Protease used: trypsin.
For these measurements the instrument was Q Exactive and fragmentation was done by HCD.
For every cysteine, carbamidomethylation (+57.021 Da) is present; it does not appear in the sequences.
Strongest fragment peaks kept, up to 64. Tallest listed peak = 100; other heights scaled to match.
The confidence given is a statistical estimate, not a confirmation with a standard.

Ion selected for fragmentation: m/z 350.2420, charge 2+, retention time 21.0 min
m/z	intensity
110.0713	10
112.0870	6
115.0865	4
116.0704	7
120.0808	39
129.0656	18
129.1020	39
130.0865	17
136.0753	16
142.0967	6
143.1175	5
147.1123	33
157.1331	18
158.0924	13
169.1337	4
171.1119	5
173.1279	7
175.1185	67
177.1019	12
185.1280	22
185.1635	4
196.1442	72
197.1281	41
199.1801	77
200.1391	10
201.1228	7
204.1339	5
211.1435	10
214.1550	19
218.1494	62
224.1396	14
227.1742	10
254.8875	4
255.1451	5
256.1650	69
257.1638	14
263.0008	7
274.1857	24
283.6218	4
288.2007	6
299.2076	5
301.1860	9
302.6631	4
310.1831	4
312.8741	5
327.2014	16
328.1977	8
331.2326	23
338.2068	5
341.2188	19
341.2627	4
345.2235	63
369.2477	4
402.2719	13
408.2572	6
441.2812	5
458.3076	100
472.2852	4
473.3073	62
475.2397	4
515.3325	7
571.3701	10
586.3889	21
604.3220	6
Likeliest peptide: LLAALAK, more likely than not; or IIAAIAK, less likely
The I/L forms fit the peaks equally well.
Fragment annotation, taking the likeliest candidate: 147.1123 -> y1 | 218.1494 -> y2 | 331.2326 -> y3 | 402.2719 -> y4 | 473.3073 -> y5 | 586.3889 -> y6 | 227.1742 -> b2 | 369.2477 -> b4 | 129.1020 -> y1-H2O | 130.0865 -> y1-NH3 | 200.1391 -> y2-H2O | 201.1228 -> y2-NH3 | 199.1801 -> a2 | 256.1650 -> LAA internal | 327.2014 -> AALA internal